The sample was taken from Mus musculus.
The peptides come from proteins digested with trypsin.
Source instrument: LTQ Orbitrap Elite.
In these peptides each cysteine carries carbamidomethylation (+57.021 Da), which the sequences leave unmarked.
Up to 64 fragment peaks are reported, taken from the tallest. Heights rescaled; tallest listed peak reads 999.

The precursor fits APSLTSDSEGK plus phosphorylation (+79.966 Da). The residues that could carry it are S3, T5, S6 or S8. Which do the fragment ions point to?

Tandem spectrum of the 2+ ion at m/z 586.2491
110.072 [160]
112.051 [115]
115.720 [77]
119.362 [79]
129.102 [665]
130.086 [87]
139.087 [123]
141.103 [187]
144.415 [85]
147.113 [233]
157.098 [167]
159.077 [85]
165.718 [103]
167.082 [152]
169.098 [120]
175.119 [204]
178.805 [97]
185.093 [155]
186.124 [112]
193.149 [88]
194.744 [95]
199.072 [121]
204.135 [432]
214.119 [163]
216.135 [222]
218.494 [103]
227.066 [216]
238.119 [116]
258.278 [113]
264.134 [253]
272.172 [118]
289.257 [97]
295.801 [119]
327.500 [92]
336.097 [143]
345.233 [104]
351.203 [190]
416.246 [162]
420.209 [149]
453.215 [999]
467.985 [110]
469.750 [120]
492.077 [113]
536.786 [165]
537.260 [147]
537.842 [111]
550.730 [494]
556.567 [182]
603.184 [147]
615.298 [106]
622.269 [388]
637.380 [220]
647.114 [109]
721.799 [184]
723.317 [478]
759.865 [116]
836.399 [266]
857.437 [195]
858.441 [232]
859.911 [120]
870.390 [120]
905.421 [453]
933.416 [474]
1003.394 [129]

Fits S3, not T5: b3 at 336.097, y7 at 723.317 and y8 at 836.399. y6 at 622.269, y7 at 723.317 and y8 at 836.399 will fit S3 but will not fit S6. ion(s): y6 at 622.269, y7 at 723.317 and y8 at 836.399 | fits: S3 | does not fit: S8. S3 carries the modification: APS[Phospho]LTSDSEGK.

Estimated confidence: 99%
Matched peaks: y1-H2O at 129.102, y1-NH3 at 130.086, a2 at 141.103, y1 at 147.113, b2 at 169.098, y2-H2O at 186.124, y2 at 204.135, b3-H3PO4 at 238.119, b3 at 336.097, b4-H3PO4 at 351.203, y4 at 420.209, y9-H3PO4^2+ at 453.215, precursor-H3PO4^2+ at 537.260, y10^2+ at 550.730, y6 at 622.269, y7 at 723.317, y8 at 836.399, b9-H3PO4 at 870.390, y9-H3PO4 at 905.421, y9 at 1003.394